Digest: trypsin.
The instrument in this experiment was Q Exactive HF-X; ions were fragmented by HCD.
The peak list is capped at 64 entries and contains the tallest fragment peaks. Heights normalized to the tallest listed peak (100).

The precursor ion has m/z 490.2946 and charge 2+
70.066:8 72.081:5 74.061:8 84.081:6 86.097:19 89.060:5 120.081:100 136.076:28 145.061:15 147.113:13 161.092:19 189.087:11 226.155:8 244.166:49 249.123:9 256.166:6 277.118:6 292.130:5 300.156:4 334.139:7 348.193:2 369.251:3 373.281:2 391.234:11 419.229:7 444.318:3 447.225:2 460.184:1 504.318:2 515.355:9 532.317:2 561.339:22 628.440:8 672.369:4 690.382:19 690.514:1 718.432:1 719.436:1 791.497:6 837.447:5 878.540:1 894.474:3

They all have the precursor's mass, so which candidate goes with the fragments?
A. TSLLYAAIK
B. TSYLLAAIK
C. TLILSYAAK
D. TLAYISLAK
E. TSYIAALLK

Option E. Matches (b and y ions) = 4 for A, 6 for B, 2 for C, 2 for D and 8 for E.

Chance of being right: 99%
Interpreted peaks: y1 at 147.113; y3 at 373.281; y4 at 444.318; y5 at 515.355; y6 at 628.440; y7 at 791.497; y8 at 878.540; b2 at 189.087; b3-H2O at 334.139; b4-H2O at 447.225; a1 at 74.061; a2 at 161.092; internal-IAA at 256.166; internal-YIA at 348.193; internal-IAAL at 369.251; internal-YIAA at 419.229; Imm-K-NH3 at 84.081; Imm-L/I at 86.097; Imm-Y at 136.076
Apparently also in the isolation window: SGFEGLFPK (2+), giving b2 at 145.061; y2 at 244.166; b3 at 292.130; y3 at 391.234; y4 at 504.318; y5 at 561.339; y6 at 690.382; y7 at 837.447; y8 at 894.474